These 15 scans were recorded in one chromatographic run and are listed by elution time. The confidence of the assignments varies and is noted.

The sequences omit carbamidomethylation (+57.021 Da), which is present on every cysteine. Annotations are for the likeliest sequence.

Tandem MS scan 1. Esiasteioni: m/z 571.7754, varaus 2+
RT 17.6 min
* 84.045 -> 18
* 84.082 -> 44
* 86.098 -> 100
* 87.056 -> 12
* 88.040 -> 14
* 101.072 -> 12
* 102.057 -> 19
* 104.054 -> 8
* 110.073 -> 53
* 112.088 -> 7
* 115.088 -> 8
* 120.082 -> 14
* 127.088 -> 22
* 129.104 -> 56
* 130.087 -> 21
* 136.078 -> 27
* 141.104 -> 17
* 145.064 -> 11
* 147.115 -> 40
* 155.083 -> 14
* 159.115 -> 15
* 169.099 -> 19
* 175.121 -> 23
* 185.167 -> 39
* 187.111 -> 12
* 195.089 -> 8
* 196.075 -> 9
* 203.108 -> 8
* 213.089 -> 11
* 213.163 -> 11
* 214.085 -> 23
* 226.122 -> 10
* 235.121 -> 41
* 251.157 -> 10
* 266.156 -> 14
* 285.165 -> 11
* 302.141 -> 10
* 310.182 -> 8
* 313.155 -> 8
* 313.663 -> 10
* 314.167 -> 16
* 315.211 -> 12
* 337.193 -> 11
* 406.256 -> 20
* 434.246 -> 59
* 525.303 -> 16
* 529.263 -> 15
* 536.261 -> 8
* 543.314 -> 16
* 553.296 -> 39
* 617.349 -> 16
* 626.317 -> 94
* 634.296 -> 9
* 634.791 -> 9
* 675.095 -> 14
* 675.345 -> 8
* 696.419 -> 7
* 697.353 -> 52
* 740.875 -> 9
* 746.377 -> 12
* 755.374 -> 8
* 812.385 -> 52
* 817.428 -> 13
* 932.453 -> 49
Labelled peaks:
  626.317 y5
  697.353 y6
  812.385 y7
  214.085 b3-H2O
  529.263 y4
  88.040 imm. D
  145.064 b2
  313.663 y5 2+
  313.155 b4-H2O
  112.088 imm. R-NH3
Match: GSSVDAPPRPC
Certainty: probable
Modified residues: only the fixed ones

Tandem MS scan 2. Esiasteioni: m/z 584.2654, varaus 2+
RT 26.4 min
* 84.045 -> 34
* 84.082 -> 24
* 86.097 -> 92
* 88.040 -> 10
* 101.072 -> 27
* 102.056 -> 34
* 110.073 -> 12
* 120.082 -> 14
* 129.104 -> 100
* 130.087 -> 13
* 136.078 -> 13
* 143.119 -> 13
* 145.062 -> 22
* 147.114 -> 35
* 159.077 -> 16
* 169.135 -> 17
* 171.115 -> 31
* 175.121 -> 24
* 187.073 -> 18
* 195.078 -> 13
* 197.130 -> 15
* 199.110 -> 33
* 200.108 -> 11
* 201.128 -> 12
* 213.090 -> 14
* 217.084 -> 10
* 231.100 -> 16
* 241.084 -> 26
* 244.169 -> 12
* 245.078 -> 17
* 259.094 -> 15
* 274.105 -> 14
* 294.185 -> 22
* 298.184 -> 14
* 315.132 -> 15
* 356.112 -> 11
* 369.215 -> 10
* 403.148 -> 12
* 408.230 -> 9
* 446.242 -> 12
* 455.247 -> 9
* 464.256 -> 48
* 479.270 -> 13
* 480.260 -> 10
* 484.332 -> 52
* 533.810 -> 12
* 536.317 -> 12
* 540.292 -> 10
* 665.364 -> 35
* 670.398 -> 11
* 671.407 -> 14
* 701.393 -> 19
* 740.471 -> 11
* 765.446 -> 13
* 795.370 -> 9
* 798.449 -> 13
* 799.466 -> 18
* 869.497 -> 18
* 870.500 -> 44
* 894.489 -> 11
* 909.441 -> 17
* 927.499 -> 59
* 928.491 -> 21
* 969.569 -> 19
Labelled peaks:
  129.104 y1-H2O
  86.097 imm. L/I
  147.114 y1
  102.056 a1
  84.045 imm. E-H2O
  241.084 b2-H2O
  84.082 imm. K-NH3
  294.185 y2
  231.100 a2
  259.094 b2
  120.082 imm. F
  130.087 y1-NH3
  536.317 y4
  356.112 b3-H2O
  88.040 imm. D
Match: EEDEEELFK
Certainty: uncertain

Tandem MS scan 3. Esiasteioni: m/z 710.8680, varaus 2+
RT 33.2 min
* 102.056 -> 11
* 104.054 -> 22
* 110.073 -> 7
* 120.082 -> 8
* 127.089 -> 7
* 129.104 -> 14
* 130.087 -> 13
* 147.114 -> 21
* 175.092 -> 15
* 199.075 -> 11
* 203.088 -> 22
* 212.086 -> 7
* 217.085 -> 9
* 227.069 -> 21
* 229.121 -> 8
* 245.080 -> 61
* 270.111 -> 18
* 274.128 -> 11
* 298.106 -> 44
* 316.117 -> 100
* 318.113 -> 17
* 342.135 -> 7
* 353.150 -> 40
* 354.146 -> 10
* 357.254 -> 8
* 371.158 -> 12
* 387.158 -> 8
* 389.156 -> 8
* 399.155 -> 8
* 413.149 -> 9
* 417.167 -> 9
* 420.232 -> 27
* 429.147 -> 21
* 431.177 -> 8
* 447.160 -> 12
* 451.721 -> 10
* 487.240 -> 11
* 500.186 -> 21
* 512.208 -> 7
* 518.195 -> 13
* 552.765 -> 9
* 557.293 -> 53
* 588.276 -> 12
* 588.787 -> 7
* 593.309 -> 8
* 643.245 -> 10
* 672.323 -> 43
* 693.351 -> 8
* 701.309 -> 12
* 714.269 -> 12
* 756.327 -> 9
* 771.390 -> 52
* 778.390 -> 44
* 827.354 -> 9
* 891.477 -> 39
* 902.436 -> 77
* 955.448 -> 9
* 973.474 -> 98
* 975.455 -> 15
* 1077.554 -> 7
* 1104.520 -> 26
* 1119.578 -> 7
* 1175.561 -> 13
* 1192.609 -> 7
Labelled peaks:
  778.390 y7
  891.477 y8
  1175.561 y11-NH3
  229.121 b2
  431.177 b4
  593.309 y5
  1192.609 y11
Match: IDDSVLGQTGPYR
Certainty: favoured

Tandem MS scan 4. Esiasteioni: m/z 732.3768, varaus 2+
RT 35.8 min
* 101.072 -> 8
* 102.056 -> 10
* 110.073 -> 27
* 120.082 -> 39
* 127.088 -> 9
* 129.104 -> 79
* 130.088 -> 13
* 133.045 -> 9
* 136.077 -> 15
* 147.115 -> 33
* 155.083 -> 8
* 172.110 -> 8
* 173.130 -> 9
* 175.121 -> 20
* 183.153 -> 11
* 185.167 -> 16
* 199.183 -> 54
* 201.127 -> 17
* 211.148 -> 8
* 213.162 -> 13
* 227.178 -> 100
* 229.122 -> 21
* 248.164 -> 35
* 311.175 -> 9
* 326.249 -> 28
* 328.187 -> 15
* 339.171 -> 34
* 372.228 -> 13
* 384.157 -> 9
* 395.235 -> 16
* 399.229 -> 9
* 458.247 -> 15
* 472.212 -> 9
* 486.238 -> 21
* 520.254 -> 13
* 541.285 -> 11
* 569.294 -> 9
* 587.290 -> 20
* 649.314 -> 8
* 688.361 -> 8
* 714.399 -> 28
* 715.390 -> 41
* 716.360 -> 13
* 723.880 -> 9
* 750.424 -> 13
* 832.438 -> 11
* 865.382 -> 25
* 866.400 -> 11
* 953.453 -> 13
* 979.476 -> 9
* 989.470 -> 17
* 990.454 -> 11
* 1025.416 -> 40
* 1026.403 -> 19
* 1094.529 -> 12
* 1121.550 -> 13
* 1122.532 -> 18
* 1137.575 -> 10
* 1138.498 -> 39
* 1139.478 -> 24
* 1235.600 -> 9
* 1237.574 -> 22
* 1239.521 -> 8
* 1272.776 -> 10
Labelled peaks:
  227.178 b2
  129.104 y1-H2O
  199.183 a2
  1025.416 y8
  1138.498 y9
  147.115 y1
  326.249 b3
  865.382 y7
  1237.574 y10
  130.088 y1-NH3
  520.254 y4
  102.056 imm. E
  133.045 imm. C(cam)
  101.072 imm. Q
  649.314 y5
Match: ILVLCSEENMQK
Certainty: secure
Modified residues: only the fixed ones

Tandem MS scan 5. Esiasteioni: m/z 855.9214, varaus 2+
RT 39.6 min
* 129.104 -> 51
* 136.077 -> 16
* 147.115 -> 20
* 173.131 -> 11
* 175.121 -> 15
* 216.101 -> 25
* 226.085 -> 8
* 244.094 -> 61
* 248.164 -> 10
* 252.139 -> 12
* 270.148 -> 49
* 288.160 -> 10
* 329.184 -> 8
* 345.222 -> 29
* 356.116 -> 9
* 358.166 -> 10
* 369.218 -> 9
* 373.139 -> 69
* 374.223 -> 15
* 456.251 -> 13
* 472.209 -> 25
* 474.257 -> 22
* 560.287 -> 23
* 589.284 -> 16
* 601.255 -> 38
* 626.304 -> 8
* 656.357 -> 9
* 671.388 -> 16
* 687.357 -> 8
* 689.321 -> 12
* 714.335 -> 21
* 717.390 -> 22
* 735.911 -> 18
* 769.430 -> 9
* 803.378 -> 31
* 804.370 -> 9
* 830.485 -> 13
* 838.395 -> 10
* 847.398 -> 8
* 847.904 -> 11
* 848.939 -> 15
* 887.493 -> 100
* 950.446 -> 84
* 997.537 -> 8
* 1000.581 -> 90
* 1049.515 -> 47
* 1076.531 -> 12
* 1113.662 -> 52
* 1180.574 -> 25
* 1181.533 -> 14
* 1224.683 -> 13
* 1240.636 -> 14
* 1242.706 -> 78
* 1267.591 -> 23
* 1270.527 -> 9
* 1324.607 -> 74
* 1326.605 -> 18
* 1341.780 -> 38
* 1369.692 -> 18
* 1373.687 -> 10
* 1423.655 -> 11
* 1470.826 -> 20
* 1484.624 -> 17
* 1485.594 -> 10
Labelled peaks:
  950.446 y8
  1324.607 y12
  270.148 b3-H2O
  1049.515 y9
  803.378 y7
  560.287 y5
  1267.591 y11
  374.223 y3
  175.121 y1
  847.904 precursor-NH3 2+ iso1
  288.160 b3
  369.218 b4-H2O
  847.398 precursor-NH3 2+
Match: VSTVGSMVFNEGEAQR
Certainty: secure
Modified residues: none

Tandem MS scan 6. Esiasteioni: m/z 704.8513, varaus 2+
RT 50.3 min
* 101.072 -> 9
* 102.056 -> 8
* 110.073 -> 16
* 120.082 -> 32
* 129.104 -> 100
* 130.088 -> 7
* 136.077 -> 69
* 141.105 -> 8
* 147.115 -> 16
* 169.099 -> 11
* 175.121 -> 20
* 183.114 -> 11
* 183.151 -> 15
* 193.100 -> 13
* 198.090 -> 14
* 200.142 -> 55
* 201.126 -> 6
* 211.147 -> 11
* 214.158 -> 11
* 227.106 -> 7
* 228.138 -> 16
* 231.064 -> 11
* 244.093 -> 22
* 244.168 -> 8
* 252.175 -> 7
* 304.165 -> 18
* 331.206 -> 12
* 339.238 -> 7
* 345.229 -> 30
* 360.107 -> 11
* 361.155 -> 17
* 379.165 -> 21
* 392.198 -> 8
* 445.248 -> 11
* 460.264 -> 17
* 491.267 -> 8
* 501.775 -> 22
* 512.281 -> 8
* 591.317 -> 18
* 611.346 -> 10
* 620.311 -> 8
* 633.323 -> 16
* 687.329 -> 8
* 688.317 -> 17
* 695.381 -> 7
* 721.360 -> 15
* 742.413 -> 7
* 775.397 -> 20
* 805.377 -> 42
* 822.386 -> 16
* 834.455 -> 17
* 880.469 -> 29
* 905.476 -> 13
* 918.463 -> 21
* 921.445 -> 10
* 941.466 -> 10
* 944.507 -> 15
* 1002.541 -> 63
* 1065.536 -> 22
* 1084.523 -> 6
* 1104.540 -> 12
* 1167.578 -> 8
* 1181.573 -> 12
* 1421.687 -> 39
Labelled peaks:
  129.104 y1-H2O
  136.077 imm. Y
  1002.541 y9
  501.775 y9 2+
  244.093 b3
  834.455 y7
  688.317 b7
  147.115 y1
  721.360 y6
  905.476 y8
  445.248 internal YPAL
  611.346 internal PALTEV
  491.267 y4
  620.311 y5
  392.198 y3
  102.056 a1
  130.088 y1-NH3
Match: EGGYPALTEVMNK
Certainty: secure
Modified residues: none

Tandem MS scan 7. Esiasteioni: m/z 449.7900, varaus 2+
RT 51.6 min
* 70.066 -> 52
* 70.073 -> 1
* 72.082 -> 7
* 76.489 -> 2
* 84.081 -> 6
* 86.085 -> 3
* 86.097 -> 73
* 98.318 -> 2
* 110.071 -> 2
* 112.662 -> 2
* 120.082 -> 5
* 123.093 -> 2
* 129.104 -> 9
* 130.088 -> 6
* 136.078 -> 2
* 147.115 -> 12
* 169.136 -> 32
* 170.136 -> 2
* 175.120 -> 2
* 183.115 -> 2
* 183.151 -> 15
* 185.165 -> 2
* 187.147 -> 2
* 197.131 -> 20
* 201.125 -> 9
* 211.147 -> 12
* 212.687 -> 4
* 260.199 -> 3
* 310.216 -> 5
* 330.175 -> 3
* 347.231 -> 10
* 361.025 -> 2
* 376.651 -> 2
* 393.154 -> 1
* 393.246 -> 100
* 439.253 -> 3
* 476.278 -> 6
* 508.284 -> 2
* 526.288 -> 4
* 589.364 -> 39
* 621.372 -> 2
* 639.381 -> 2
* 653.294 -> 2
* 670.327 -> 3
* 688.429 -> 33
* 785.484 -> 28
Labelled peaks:
  393.246 y7 2+
  86.097 imm. L/I
  70.066 imm. P
  589.364 y5
  688.429 y6
  169.136 internal PV-CO
  785.484 y7
  197.131 internal PV
  183.151 a2
  147.115 y1
  211.147 b2
  347.231 y3
  129.104 y1-H2O
  201.125 internal SL
  72.082 imm. V
  476.278 y4
  130.088 y1-NH3
  84.081 imm. K-NH3
  310.216 b3
  260.199 y2
  183.115 internal SL-H2O
  639.381 b6
  621.372 b6-H2O
Match: LPVLESLK
Certainty: secure
Modified residues: none

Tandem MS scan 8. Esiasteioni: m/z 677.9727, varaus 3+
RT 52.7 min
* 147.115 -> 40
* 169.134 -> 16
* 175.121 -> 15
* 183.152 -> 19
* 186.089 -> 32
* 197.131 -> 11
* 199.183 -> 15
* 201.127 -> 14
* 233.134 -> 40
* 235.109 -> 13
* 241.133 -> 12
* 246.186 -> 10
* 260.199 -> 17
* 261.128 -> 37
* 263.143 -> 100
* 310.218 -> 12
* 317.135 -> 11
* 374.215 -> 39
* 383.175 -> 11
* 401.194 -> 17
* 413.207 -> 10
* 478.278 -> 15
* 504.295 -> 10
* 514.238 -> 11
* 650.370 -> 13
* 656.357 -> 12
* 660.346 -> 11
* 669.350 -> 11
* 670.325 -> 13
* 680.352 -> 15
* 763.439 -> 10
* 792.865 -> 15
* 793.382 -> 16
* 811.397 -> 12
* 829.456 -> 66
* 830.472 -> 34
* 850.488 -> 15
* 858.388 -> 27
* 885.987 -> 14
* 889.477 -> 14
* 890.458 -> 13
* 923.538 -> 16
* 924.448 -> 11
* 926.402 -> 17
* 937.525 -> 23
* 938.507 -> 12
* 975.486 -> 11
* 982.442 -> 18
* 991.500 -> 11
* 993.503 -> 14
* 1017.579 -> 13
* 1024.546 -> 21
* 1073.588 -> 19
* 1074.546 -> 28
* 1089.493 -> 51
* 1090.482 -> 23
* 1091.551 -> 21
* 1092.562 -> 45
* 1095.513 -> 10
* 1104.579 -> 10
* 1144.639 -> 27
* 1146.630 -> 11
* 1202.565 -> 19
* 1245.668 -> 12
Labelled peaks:
  1089.493 y9
  186.089 b3
  858.388 y15 2+
  1202.565 y10
  926.402 y8
  793.382 y7-H2O
  792.865 y14 2+
  175.121 y1
  680.352 y6
  670.325 y11 2+
  811.397 y7
  317.135 b4
Match: GGAMMGSTHIYDMSTVMSR
Certainty: probable
Modified residues: none

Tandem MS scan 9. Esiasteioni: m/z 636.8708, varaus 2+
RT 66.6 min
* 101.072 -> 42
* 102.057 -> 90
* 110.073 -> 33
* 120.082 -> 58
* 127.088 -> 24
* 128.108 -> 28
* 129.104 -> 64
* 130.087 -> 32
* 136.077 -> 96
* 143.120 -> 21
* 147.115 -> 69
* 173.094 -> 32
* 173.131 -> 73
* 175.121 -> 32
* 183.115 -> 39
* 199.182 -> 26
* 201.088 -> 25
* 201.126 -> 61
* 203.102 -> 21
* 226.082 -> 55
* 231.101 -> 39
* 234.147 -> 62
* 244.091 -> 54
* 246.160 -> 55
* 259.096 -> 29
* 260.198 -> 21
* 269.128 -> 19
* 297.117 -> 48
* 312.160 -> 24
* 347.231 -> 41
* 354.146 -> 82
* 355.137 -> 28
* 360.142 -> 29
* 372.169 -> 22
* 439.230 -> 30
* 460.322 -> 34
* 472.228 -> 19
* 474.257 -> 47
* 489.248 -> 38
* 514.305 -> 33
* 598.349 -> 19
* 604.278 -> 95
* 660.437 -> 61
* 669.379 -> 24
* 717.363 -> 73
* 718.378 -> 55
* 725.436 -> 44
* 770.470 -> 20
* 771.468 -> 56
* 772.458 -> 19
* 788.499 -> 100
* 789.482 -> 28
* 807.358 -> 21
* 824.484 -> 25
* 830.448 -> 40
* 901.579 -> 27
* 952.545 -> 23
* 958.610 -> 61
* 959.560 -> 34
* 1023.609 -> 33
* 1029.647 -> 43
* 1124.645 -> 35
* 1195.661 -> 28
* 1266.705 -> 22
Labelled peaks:
  788.499 y7
  102.057 a1
  354.146 b4-H2O
  147.115 y1
  129.104 y1-H2O
  234.147 y2
  660.437 y6
  958.610 y9
  771.468 y7-NH3
  226.082 b2-H2O
  244.091 b2
  297.117 b3-H2O
  1029.647 y10
  101.072 imm. Q
  347.231 y3
  460.322 y4
  130.087 y1-NH3
  901.579 y8
  770.470 y7-H2O
Match: ENAGIQSLLLSK
Certainty: secure
Modified residues: none

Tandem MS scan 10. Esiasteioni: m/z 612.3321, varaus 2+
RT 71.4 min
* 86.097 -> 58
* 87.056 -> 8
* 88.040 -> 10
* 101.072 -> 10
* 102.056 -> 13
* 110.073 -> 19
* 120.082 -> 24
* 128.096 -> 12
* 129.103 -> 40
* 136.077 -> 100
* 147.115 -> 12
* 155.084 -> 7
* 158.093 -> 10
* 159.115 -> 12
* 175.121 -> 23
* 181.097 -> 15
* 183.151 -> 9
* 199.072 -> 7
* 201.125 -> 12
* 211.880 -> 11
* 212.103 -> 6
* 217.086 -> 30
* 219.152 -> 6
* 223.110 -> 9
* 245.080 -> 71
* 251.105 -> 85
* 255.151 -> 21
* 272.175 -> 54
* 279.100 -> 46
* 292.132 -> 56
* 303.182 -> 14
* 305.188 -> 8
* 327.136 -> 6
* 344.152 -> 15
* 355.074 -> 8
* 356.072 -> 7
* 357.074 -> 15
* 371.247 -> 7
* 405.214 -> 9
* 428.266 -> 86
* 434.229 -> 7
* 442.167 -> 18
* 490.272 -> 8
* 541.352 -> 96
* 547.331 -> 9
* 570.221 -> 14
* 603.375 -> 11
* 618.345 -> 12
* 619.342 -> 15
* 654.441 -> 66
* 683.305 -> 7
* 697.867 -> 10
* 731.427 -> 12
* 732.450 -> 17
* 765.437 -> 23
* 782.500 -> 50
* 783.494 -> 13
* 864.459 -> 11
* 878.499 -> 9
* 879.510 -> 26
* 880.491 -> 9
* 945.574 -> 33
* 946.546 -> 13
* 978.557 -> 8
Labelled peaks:
  136.077 imm. Y
  541.352 y5
  428.266 y4
  251.105 a2
  654.441 y6
  86.097 imm. L/I
  292.132 internal YQ
  272.175 y2
  782.500 y7
  279.100 b2
  945.574 y8
  175.121 y1
  255.151 y2-NH3
  442.167 b3
  570.221 b4
  158.093 y1-NH3
  88.040 a1
  101.072 imm. Q
  371.247 y3
  683.305 b5
  327.136 internal YY
Match: DYYQILGVPR
Certainty: secure
Modified residues: none

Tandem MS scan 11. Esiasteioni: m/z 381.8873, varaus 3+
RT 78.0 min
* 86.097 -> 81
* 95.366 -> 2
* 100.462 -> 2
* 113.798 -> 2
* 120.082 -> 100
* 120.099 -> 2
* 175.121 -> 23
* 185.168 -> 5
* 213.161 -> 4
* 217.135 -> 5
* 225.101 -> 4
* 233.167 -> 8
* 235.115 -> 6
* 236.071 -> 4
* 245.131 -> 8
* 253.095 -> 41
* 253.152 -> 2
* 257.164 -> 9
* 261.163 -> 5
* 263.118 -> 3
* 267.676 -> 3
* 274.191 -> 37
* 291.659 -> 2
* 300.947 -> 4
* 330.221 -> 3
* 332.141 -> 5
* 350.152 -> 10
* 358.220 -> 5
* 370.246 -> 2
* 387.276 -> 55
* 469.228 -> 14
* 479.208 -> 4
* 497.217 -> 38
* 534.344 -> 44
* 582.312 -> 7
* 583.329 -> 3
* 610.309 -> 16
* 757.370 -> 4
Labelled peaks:
  120.082 imm. F
  86.097 imm. L/I
  387.276 y3
  534.344 y4
  253.095 b2
  497.217 b4
  274.191 y2
  175.121 y1
  610.309 b5
  469.228 a4
  350.152 b3
  257.164 y2-NH3
  233.167 internal FI-CO
  245.131 internal PF
  582.312 a5
  185.168 internal LV-CO
  332.141 b3-H2O
  217.135 internal PF-CO
  261.163 internal FI
  479.208 b4-H2O
  757.370 b6
  225.101 a2
  213.161 internal LV
  267.676 y4 2+
  370.246 y3-NH3
Match: DHPFIFLVR
Certainty: secure
Modified residues: none

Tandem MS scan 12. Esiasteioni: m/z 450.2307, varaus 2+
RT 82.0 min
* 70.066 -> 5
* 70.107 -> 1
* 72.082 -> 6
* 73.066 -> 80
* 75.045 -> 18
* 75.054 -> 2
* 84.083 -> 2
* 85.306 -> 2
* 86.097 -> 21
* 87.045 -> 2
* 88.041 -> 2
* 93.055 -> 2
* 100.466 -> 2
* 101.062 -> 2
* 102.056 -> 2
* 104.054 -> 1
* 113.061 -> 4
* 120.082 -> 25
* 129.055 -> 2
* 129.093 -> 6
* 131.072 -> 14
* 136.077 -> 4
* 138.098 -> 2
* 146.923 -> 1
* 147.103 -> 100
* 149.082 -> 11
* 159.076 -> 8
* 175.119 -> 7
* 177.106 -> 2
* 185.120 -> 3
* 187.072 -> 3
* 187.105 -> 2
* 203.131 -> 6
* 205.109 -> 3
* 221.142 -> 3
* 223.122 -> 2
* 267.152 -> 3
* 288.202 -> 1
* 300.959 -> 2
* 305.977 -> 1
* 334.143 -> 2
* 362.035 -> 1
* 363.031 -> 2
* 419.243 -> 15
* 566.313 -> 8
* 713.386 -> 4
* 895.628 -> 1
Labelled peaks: none
Match: unknown

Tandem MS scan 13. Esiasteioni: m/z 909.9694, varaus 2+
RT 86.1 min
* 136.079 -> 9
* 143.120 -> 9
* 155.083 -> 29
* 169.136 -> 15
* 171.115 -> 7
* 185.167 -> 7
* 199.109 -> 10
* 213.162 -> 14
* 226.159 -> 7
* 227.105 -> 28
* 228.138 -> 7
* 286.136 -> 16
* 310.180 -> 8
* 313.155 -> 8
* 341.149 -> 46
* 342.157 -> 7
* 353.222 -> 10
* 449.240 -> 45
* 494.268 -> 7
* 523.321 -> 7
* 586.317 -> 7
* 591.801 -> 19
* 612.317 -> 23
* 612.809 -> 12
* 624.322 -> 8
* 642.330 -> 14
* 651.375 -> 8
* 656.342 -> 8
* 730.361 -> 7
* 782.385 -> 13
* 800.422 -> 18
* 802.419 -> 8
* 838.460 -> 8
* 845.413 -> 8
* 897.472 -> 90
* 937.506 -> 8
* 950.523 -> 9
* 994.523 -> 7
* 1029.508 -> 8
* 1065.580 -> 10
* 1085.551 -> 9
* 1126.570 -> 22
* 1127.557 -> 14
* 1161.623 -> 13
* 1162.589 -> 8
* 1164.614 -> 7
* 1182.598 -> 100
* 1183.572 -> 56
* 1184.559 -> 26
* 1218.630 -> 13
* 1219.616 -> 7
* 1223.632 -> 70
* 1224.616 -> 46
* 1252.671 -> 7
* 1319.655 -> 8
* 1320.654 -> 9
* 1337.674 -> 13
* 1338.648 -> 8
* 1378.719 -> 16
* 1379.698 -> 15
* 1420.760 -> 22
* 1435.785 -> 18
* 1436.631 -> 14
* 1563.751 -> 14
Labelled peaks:
  1223.632 y10
  612.317 y10 2+
  1126.570 y9
  1563.751 y13
  782.385 y13 2+
  1337.674 y11
  353.222 b4
  136.079 imm. Y
  1320.654 y11-NH3
  1319.655 y11-H2O
  310.180 y2
  1029.508 y8
  730.361 y5
Match: AALPENPPAIDWAYYK
Certainty: secure
Modified residues: none

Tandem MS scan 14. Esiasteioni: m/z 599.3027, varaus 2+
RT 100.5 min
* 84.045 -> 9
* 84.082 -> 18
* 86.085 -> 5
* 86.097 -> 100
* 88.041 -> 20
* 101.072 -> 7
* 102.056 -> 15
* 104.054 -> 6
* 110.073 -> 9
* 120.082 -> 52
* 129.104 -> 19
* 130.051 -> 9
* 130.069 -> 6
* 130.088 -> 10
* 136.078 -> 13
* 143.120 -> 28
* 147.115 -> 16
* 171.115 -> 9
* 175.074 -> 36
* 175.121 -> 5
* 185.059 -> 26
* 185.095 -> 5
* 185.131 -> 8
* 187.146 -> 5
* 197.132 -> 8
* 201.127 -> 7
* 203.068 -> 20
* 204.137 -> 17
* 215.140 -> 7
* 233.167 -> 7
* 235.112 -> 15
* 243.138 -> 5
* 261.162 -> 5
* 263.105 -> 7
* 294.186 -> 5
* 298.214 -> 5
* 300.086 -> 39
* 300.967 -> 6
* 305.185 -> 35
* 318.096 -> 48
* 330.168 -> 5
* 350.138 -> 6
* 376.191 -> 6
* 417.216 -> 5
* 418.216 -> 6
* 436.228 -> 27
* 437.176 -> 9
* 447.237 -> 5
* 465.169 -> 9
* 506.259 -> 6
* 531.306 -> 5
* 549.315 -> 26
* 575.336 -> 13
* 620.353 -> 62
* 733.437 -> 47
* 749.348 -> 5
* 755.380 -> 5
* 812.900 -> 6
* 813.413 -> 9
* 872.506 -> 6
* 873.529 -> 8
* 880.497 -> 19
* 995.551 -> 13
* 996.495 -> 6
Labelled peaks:
  86.097 imm. L/I
  620.353 y6
  120.082 imm. F
  318.096 b3
  733.437 y7
  300.086 b3-H2O
  175.074 a2
  305.185 y3
  436.228 y4
  549.315 y5
  185.059 b2-H2O
  88.041 a1
  203.068 b2
  129.104 y1-H2O
  880.497 y8
  84.082 imm. K-NH3
  204.137 y2
  147.115 y1
  235.112 internal DF-CO
  995.551 y9
  130.088 y1-NH3
  465.169 b4
  185.131 internal LA
  233.167 internal FL-CO
  263.105 internal DF
  418.216 y4-H2O
  376.191 internal DFL
  350.138 internal SDF
  104.054 imm. M
  298.214 internal LAL
  531.306 y5-H2O
  261.162 internal FL
Match: DSDFLALMTGK
Certainty: secure
Modified residues: none

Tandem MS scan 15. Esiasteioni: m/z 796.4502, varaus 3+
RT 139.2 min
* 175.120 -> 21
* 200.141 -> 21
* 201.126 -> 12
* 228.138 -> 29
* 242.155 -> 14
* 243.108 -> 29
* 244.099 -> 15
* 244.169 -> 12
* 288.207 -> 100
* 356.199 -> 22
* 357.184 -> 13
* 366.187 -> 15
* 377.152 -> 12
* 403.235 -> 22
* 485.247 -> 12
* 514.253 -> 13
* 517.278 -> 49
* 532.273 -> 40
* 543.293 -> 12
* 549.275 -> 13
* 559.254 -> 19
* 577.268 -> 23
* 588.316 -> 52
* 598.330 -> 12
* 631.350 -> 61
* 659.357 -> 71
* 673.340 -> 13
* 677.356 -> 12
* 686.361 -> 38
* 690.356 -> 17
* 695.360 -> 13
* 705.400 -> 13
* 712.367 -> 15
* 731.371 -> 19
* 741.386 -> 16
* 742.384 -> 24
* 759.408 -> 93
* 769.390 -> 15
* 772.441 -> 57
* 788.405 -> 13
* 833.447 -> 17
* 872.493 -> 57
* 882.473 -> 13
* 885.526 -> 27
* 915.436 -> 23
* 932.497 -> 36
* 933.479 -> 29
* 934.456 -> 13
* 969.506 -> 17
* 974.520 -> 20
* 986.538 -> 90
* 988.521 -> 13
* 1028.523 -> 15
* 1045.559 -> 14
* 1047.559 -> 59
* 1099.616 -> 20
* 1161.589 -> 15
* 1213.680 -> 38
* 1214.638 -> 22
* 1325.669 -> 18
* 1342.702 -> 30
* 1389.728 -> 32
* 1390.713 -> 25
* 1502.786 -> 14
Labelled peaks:
  659.357 y9
  1047.559 b9
  772.441 y10
  588.316 y8
  517.278 y7
  1389.728 b13
  885.526 y11
  1214.638 b11-NH3
  403.235 y5
  200.141 y2-H2O
  833.447 y19-NH3 2+
  1502.786 b14
  705.400 b6
  201.126 y2-NH3
Match: FPLYALQVDPSTGLLIAAGGGGAAK
Certainty: probable
Modified residues: none

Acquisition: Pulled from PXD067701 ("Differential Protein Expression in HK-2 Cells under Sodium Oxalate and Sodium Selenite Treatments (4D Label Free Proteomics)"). Sample species: Homo sapiens. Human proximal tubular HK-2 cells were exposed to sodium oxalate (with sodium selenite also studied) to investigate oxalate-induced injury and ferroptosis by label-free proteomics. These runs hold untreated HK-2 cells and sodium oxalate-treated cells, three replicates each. Sample details: strain: HK-2; material: cells; treatment: sodium oxalate. The proteins were cleaved with trypsin. Instrument used: Q Exactive. Fragmentation used: HCD.